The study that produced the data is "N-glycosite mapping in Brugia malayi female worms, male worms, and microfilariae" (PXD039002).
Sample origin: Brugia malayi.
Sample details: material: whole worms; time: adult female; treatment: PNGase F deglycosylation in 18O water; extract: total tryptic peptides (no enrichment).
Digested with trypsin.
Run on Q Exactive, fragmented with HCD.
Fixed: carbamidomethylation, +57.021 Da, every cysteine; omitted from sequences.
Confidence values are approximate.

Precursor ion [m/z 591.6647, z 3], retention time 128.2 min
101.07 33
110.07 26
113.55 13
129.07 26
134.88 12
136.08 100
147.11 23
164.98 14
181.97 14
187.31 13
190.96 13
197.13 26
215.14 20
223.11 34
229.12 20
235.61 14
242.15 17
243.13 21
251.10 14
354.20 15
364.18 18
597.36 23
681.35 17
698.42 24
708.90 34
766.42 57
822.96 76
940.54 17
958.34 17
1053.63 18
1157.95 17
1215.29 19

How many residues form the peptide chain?
Residue count: 16.

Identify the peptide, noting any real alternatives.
{"GALDSYLIEITSHILK": "high"}

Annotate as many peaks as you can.
a2 = 101.07 | H immonium = 110.07 | b2 = 129.07 | Y immonium = 136.08 | y1 = 147.11 | int IT-H2O = 197.13 | int IT = 215.14 | int SY-CO = 223.11 | int LD = 229.12 | b3 = 242.15 | int IE = 243.13 | int SY = 251.10 | int SYL = 364.18 | y5 = 597.36 | y6 = 698.42 | y12 2+ = 708.90 | y13 2+ = 766.42 | y14 2+ = 822.96 | y8 = 940.54 | y9 = 1053.63

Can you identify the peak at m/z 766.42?
The ion y13 2+ accounts for m/z 766.42: the last 13 residues (DSYLIEITSHILK), charge 2+.